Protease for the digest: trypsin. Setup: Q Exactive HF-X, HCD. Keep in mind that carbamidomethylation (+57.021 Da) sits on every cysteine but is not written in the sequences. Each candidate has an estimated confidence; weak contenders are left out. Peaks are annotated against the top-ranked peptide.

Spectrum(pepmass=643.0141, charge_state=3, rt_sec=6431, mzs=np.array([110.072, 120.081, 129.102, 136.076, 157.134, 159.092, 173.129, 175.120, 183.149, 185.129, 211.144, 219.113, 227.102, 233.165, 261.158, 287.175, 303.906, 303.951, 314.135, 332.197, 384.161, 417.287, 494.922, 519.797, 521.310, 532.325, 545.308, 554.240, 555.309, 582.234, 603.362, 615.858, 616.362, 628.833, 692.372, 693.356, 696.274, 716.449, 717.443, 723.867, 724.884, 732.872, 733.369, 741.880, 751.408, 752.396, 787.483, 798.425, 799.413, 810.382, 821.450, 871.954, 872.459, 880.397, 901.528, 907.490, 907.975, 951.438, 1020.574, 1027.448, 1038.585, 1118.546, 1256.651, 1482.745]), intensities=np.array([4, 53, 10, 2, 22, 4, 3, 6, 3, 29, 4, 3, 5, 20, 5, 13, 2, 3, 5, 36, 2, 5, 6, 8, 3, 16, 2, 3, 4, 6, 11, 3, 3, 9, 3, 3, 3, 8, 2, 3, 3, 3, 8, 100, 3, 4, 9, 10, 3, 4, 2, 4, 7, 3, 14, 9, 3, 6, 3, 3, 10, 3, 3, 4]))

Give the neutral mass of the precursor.
With 1.00728 as the proton mass, (m/z − 1.00728) × 3 = 1926.020 Da.

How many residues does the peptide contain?
The peptide has 17 residues.

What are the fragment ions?
175.120 is y1, 532.325 is y4, 603.362 is y5, 716.449 is y6, 787.483 is y7, 901.528 is y8, 1038.585 is y9, 519.797 is y9(2+), 1256.651 is y11, 628.833 is y11(2+), 693.356 is y12(2+), 1482.745 is y13, 741.880 is y13(2+), 798.425 is y14(2+), 871.954 is y15(2+), 185.129 is b2, 332.197 is b3, 732.872 is y13-H2O(2+), 733.369 is y13-NH3(2+), 157.134 is a2, 183.149 is int IP-CO, 211.144 is int IP, 219.113 is int AF, 227.102 is int PE, 233.165 is int FI-CO, 261.158 is int FI, 314.135 is int PES, 582.234 is int PESMH, 696.274 is int PESMHN, 110.072 is Imm-H, 120.081 is Imm-F, 872.459 is y15(2+) iso1

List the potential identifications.
LAFIPESMHNALAPIFR [very high]

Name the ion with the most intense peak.
You are looking at y13(2+) at m/z 741.880, which corresponds to the last 13 residues (PESMHNALAPIFR), charge 2+.

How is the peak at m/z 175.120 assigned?
The identity of the m/z 175.120 peak is y1: the last residue (R), charge 1+.

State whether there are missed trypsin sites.
No, none.

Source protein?
Galactoside alpha-(1,2)-fucosyltransferase 2 (Fut2, Q9JL27), residues 96 to 112.